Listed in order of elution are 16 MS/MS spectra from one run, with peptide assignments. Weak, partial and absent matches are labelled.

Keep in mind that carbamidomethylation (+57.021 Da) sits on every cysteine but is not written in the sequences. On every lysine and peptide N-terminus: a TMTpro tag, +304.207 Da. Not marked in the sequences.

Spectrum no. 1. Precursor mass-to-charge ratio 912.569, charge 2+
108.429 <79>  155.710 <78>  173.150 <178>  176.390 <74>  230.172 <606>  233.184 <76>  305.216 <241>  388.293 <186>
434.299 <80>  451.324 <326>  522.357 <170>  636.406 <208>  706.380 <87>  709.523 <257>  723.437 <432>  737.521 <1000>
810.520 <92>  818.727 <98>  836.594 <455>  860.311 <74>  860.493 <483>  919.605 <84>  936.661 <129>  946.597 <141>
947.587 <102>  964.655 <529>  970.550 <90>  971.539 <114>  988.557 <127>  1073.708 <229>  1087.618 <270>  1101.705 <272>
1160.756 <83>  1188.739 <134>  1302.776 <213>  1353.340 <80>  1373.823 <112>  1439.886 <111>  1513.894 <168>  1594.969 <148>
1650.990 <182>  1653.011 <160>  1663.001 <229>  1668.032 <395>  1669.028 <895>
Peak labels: 451.324 y1, 522.357 y2, 636.406 y3, 723.437 y4, 860.493 y5, 988.557 y6, 1087.618 y7, 737.521 b1, 836.594 b2, 964.655 b3, 1101.705 b4, 1188.739 b5, 1302.776 b6, 1373.823 b7, 434.299 y1-NH3, 970.550 y6-H2O, 971.539 y6-NH3, 709.523 a1, 936.661 a3, 1073.708 a4, 305.216 tag ion
Match: KVQHSNAK
Match confidence: 99%
Monoisotopic mass: 1823.1199 Da; Matched intensity: 57%; Observed mass: 1823.123 Da

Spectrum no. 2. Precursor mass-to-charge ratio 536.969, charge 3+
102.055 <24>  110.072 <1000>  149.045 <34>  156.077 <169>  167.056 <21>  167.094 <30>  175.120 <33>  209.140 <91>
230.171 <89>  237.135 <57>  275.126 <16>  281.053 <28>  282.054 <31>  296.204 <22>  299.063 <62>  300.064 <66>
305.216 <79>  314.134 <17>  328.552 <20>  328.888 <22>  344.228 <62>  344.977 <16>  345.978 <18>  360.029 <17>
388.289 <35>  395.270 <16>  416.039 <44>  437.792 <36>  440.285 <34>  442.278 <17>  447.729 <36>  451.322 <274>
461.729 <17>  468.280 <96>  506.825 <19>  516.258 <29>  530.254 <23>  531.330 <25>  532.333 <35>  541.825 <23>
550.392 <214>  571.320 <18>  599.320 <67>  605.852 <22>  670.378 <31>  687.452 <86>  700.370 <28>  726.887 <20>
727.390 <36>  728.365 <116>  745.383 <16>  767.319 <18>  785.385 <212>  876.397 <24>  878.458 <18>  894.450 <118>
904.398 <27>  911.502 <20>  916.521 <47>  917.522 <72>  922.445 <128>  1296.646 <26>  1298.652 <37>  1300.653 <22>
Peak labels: 451.322 y1, 550.392 y2, 687.452 y3, 344.228 y3++, 468.280 b1, 599.320 b2, 728.365 b3, 785.385 b4, 922.445 b5, 461.729 b5++, 530.254 b6++, 440.285 a1, 700.370 a3, 894.450 a5, 209.140 HV-CO internal, 237.135 HV internal, 275.126 HH internal, 102.055 imm E, 110.072 imm H, 305.216 tag ion
Match: YMEGHHVK
Match confidence: 99%
Monoisotopic mass: 1607.8739 Da; Matched intensity: 65%; Observed mass: 1607.885 Da

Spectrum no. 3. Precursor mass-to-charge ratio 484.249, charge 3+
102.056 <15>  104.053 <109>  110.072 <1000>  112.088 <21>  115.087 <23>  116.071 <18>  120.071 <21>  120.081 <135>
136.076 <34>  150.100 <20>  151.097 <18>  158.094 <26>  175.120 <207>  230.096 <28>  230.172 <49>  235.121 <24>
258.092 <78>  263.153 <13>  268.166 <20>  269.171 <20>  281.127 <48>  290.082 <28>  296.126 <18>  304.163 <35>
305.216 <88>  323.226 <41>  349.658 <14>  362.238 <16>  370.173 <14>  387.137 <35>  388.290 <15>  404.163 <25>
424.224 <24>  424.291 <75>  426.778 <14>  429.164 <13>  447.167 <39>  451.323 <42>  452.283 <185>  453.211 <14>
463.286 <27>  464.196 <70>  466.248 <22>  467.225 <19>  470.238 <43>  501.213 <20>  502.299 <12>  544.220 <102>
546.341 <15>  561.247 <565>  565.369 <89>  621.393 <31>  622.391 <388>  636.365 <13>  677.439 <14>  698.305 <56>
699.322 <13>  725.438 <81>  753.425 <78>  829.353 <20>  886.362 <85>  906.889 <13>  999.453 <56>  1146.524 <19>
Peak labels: 175.120 y1, 304.163 y2, 464.196 y3, 561.247 y4, 281.127 y4++, 698.305 y5, 349.658 y5++, 829.353 y6, 886.362 y7, 296.126 y7+++, 999.453 y8, 452.283 b1, 565.369 b2, 622.391 b3, 753.425 b4, 158.094 y1-NH3, 447.167 y3-NH3, 544.220 y4-NH3, 424.291 a1, 725.438 a4, 230.096 PC-CO internal, 235.121 HP internal, 258.092 PC internal, 290.082 CE internal, 387.137 PCE internal, 102.056 imm E, 104.053 imm M, 110.072 imm H, 112.088 imm R-NH3, 120.081 imm F, 305.216 tag ion
Match: FLGMHPCER
Match confidence: 99%
Monoisotopic mass: 1449.7182 Da; Matched intensity: 84%; Observed mass: 1449.725 Da

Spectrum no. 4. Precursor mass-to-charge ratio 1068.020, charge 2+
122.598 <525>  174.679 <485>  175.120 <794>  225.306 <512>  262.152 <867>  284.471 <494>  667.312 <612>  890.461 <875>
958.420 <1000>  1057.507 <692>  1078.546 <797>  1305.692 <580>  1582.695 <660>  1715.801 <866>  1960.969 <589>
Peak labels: 175.120 y1, 262.152 y2, 890.461 y8, 1078.546 y10, 1305.692 y13, 1715.801 y16, 667.312 b3, 958.420 b6, 1057.507 b7
Match: DCSYGAVTSPTSTLESR
Match confidence: 90%
Monoisotopic mass: 2134.0173 Da; Matched intensity: 68%; Observed mass: 2134.025 Da

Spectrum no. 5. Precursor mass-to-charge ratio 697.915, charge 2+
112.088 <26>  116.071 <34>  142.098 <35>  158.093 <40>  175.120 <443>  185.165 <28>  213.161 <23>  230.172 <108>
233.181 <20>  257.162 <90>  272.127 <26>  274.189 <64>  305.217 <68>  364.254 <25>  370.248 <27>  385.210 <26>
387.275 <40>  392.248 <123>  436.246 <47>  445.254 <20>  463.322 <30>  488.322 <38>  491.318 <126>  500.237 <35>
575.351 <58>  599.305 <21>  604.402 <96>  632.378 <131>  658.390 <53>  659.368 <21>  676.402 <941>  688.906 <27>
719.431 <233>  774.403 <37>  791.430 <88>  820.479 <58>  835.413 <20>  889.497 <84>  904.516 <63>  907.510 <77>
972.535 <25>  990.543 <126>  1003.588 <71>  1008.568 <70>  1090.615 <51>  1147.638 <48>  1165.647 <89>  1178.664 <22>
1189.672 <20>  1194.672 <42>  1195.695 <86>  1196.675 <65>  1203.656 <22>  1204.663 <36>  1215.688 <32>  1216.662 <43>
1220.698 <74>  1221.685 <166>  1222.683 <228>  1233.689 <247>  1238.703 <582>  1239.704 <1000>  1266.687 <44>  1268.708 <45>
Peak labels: 175.120 y1, 274.189 y2, 387.275 y3, 488.322 y4, 575.351 y5, 676.402 y6, 791.430 y7, 904.516 y8, 1003.588 y9, 392.248 b1, 491.318 b2, 604.402 b3, 719.431 b4, 820.479 b5, 907.510 b6, 158.093 y1-NH3, 257.162 y2-NH3, 370.248 y3-NH3, 658.390 y6-H2O, 774.403 y7-NH3, 889.497 b6-H2O, 990.543 b7-H2O, 364.254 a1, 463.322 a2, 688.906 parent-H2O++, 185.165 VI-CO internal, 213.161 VI internal, 112.088 imm R-NH3, 305.217 tag ion
Match: SVIDTSTIVR
Match confidence: 99%
Monoisotopic mass: 1393.8101 Da; Matched intensity: 47%; Observed mass: 1393.815 Da

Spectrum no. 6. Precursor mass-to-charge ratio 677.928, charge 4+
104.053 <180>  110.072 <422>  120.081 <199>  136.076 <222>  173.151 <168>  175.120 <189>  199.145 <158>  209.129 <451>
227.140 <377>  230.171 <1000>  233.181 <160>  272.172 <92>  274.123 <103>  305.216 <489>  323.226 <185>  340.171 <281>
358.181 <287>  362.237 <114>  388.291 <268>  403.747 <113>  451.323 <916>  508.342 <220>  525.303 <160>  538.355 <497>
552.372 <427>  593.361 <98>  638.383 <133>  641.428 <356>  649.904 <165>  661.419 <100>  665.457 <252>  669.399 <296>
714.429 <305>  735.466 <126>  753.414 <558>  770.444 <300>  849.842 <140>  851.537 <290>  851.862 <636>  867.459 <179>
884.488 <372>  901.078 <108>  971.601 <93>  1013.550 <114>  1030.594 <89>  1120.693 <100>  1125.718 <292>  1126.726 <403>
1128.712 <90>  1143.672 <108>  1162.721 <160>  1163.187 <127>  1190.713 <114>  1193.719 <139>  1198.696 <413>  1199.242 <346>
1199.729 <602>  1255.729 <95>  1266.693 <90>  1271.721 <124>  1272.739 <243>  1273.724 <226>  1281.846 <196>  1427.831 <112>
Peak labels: 451.323 y1, 552.372 y2, 665.457 y3, 1281.846 y6, 641.428 y6++, 362.237 b1, 525.303 b2, 638.383 b3, 753.414 b4, 593.361 b5++, 649.904 b6++, 1427.831 b7, 714.429 b7++, 1120.693 b12-H2O++, 661.419 LDK internal, 136.076 imm Y, 305.216 tag ion
Match: GYLDKLEPSKITK
Match confidence: 99%
Monoisotopic mass: 2707.6630 Da; Matched intensity: 29%; Observed mass: 2707.683 Da

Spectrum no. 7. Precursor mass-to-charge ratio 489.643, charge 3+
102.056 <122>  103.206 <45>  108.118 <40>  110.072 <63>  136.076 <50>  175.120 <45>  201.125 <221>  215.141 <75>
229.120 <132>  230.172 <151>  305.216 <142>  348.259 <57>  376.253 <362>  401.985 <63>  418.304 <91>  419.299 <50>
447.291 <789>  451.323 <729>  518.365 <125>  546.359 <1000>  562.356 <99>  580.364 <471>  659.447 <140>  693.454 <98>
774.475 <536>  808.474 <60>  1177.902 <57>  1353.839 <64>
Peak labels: 451.323 y1, 580.364 y2, 693.454 y3, 808.474 y4, 376.253 b1, 447.291 b2, 546.359 b3, 659.447 b4, 774.475 b5, 562.356 y2-H2O, 348.259 a1, 419.299 a2, 518.365 a3, 201.125 LD-CO internal, 229.120 LD internal, 102.056 imm E, 305.216 tag ion
Match: AAVLDLEK
Match confidence: 99%
Monoisotopic mass: 1465.9001 Da; Matched intensity: 87%; Observed mass: 1465.907 Da

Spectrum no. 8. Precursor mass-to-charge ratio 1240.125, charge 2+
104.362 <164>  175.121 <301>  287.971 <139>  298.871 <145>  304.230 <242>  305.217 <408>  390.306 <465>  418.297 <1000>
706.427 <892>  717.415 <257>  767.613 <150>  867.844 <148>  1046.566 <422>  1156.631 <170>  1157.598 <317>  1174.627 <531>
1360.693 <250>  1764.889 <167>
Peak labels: 175.121 y1, 706.427 y6, 1046.566 y10, 1174.627 y11, 1360.693 y13, 418.297 b1, 717.415 b4, 1156.631 y11-H2O, 1157.598 y11-NH3, 390.306 a1, 305.217 tag ion
Match: LPSDASEDADQPAGDSAIFLR
Match confidence: 90%
Monoisotopic mass: 2478.2199 Da; Matched intensity: 81%; Observed mass: 2478.235 Da

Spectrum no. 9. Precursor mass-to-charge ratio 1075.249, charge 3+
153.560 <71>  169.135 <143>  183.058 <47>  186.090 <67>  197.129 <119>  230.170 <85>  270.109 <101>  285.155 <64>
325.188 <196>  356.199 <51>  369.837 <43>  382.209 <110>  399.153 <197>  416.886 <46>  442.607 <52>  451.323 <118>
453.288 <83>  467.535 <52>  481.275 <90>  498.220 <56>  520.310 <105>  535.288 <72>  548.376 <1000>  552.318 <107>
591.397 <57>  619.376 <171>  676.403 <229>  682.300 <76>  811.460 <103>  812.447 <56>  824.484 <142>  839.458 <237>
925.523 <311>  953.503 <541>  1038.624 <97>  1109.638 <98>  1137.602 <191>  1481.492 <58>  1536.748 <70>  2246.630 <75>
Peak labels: 451.323 y1, 548.376 y2, 824.484 y4, 925.523 y5, 1038.624 y6, 1109.638 y7, 520.310 b2, 619.376 b3, 676.403 b4, 839.458 b5, 953.503 b6, 1137.602 b8, 169.135 VP-CO internal, 186.090 QG internal, 197.129 VP internal, 270.109 PGD internal, 285.155 VQG internal, 325.188 PVQ internal, 382.209 PVQG internal, 399.153 PGDE internal, 498.220 PGDEV internal, 552.318 PVQGVA internal
Match: TNVGYNPSPGDEVPVQGVAITFEPK
Match confidence: 99%
Monoisotopic mass: 3222.7058 Da; Matched intensity: 79%; Observed mass: 3222.725 Da

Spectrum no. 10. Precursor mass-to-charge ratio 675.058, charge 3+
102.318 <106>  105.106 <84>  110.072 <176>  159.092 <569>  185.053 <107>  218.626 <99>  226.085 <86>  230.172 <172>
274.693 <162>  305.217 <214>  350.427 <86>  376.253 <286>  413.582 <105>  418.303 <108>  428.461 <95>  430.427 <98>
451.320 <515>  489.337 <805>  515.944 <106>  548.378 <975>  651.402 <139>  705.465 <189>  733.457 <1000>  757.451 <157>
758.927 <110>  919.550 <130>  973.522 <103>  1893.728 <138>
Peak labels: 451.320 y1, 548.378 y2, 274.693 y2++, 376.253 b1, 489.337 b2, 733.457 b4, 919.550 b5, 705.465 a4, 159.092 imm W, 305.217 tag ion
Match: ALPFWNEEIAPK
Match confidence: 99%
Monoisotopic mass: 2022.1435 Da; Matched intensity: 70%; Observed mass: 2022.152 Da

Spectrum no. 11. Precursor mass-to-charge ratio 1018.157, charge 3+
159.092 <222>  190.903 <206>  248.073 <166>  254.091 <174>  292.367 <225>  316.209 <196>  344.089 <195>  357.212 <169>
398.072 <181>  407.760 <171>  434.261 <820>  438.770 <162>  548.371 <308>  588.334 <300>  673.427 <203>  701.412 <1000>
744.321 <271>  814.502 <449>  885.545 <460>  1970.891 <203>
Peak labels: 357.212 y4, 434.261 b1, 588.334 b3, 701.412 b4, 814.502 b5, 885.545 b6, 673.427 a4, 248.073 SC internal, 159.092 imm W
Match: EPGLLASCSDDGEVAFWEYHQPAGL
Match confidence: 90%
Monoisotopic mass: 3051.4245 Da; Matched intensity: 62%; Observed mass: 3051.449 Da

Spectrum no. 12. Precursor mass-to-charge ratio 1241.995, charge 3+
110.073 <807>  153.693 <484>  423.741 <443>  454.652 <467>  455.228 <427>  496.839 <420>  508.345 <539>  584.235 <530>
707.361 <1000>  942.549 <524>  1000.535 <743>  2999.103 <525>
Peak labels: 508.345 y2, 707.361 b4, 1000.535 b7, 110.073 imm H
Match: GSEEPPVFLEIHYMGSPNATEAPLVFVGK
Match confidence: 60%
Observed mass: 3722.963 Da

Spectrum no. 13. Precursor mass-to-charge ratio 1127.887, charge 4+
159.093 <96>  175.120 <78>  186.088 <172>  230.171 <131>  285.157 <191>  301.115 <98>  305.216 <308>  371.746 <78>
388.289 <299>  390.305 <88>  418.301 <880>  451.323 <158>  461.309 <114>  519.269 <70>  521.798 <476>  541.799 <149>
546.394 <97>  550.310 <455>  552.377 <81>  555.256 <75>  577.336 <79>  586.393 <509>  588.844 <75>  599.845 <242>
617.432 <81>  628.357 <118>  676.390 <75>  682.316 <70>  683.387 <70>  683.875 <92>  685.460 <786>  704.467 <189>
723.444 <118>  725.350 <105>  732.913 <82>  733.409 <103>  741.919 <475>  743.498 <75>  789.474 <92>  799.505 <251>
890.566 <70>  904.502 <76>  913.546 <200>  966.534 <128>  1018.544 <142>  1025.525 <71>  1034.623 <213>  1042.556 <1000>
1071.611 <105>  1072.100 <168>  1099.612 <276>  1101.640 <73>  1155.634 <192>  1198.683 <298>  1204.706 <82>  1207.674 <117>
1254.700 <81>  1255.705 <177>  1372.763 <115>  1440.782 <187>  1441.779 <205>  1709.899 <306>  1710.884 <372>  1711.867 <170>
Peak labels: 175.120 y1, 519.269 y4, 1042.556 y10, 1155.634 y11, 1254.700 y12, 1440.782 y13, 1709.899 y16, 418.301 b1, 586.393 b3, 685.460 b4, 799.505 b6, 913.546 b7, 1099.612 b9, 1198.683 b10, 1255.705 b11, 1025.525 y10-NH3, 390.305 a1, 1071.611 a9, 186.088 GQ internal, 285.157 VGQ internal, 301.115 GNE internal, 546.394 LK internal, 555.256 PGDWV internal, 617.432 ALK internal, 704.467 SALK internal, 159.093 imm W, 305.216 tag ion, 1441.779 y13 13C
Match: LPAVGGNEGVGQVIAVGSSVSALKPGDWVIPANAGLGTWR
Match confidence: 90%
Monoisotopic mass: 4507.4837 Da; Matched intensity: 56%; Observed mass: 4507.519 Da
Probable co-eluting peptide: EEILDNWNMFVGSQATNYGEDLTK [z=3] - 451.323 y1, 676.390 b3, 789.474 b4, 904.502 b5, 1018.544 b6

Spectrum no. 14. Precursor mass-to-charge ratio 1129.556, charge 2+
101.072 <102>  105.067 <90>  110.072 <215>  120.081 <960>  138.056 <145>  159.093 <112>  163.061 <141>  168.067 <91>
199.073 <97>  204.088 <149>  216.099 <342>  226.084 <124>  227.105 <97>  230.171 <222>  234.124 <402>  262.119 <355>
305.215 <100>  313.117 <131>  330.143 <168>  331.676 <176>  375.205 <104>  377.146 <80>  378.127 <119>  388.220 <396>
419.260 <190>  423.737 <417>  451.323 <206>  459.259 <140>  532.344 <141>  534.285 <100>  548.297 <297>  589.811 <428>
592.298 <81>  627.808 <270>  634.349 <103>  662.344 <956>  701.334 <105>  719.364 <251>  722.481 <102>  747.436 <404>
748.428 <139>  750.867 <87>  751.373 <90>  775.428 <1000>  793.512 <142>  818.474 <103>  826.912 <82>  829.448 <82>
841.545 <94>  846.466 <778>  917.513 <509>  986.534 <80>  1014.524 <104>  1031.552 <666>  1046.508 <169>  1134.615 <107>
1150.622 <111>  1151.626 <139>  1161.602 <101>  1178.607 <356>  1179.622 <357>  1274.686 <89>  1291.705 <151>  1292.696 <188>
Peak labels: 419.260 b1, 548.297 b2, 662.344 b3, 775.428 b4, 846.466 b5, 917.513 b6, 1031.552 b7, 1178.607 b8, 1291.705 b9, 829.448 b5-NH3, 1014.524 b7-NH3, 1161.602 b8-NH3, 1274.686 b9-NH3, 634.349 a3, 747.436 a4, 818.474 a5, 1150.622 a8, 216.099 SQ internal, 234.124 NF-CO internal, 262.119 NF internal, 330.143 SQN internal, 375.205 NFL internal, 377.146 NFD internal, 101.072 imm Q, 120.081 imm F, 305.215 tag ion, 1151.626 a8 13C
Match: NENLAANFLLSQNFDDE
Match confidence: 99%
Monoisotopic mass: 2257.0823 Da; Matched intensity: 59%; Observed mass: 2257.097 Da

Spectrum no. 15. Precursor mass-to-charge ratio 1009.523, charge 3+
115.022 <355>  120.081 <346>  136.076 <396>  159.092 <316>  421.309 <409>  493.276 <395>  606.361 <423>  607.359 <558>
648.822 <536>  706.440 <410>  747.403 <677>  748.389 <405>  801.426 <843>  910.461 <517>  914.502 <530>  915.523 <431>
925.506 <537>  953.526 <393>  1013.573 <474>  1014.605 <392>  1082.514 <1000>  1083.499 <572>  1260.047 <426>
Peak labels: 801.426 y6, 914.502 y7, 1013.573 y8, 747.403 b4, 910.461 b5, 1082.514 b7, 136.076 imm Y, 159.092 imm W
Match: QAQDYGDITVAMTSEVVLPEWTIR
Match confidence: 90%
Monoisotopic mass: 3025.5391 Da; Matched intensity: 42%; Observed mass: 3025.547 Da

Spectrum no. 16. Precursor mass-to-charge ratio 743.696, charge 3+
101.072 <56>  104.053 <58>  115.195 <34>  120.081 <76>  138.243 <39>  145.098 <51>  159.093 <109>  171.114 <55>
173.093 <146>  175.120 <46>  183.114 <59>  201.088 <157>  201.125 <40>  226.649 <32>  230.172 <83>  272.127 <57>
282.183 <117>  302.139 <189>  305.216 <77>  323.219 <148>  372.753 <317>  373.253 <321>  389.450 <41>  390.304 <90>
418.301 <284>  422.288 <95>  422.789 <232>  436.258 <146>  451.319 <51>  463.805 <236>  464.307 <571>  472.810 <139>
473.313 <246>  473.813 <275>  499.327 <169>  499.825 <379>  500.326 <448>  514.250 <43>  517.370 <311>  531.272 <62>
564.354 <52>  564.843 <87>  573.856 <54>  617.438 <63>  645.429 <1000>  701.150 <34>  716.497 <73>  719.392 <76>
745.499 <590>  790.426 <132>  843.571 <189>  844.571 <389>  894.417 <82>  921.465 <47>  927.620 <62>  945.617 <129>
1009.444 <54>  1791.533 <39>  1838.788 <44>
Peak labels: 175.120 y1, 531.272 y4, 894.417 y7, 1009.444 y8, 436.258 b1, 719.392 b3, 790.426 b4, 921.465 b5, 514.250 y4-NH3, 104.053 imm M, 120.081 imm F, 159.093 imm W, 305.216 tag ion
Match: MPWAMIWDFSEPVCR
Match confidence: 90%
Monoisotopic mass: 2228.0542 Da; Matched intensity: 11%; Observed mass: 2228.066 Da

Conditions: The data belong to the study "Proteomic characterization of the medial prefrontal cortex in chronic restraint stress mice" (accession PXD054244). The sample comes from Mus musculus. Experimental condition: material: medial prefrontal cortex. Digested with trypsin. The data come from Orbitrap Fusion Lumos.